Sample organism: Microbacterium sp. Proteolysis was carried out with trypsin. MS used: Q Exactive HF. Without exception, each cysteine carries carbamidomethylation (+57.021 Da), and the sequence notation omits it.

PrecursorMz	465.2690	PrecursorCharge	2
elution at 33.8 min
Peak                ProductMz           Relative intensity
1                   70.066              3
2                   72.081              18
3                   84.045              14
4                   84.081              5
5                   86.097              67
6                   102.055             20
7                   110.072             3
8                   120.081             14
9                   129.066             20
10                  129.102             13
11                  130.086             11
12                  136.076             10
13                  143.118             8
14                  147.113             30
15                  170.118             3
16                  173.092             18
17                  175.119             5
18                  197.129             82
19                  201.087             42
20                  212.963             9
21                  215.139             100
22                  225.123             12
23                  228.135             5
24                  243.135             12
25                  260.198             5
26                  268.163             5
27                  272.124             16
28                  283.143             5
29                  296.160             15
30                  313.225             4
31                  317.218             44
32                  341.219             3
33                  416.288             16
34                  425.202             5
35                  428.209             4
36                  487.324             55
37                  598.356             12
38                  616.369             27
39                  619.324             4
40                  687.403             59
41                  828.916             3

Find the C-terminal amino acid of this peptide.
K (lysine).

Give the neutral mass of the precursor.
928.523 Da, found by subtracting 1.00728 from the m/z and multiplying the difference by 2.

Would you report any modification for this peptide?
No, none.

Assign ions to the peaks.
147.113 [y1 +K], 260.198 [y2 +I], 317.218 [y3 +G], 416.288 [y4 +V], 487.324 [y5 +A], 616.369 [y6 +E], 687.403 [y7 +A], 243.135 [b2 +EI], 129.102 [y1-18], 130.086 [y1-17], 598.356 [y6-18], 225.123 [b2-18], 296.160 [b3-18], 425.202 [b4-18], 102.055 [a1], 215.139 [a2], 173.092 [int AE-28], 201.087 [int AE], 228.135 [int AVG], 272.124 [int AEA], 341.219 [int AVGI], 72.081 [immonium V], 84.045 [immonium E-18], 84.081 [immonium K-17], 86.097 [immonium L/I]

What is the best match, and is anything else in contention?
EIAEAVGIK 99%

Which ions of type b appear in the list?
b2.

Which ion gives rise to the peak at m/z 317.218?
m/z: 317.218 | Ion: y3 | Description: the last 3 residues (GIK), charge 1+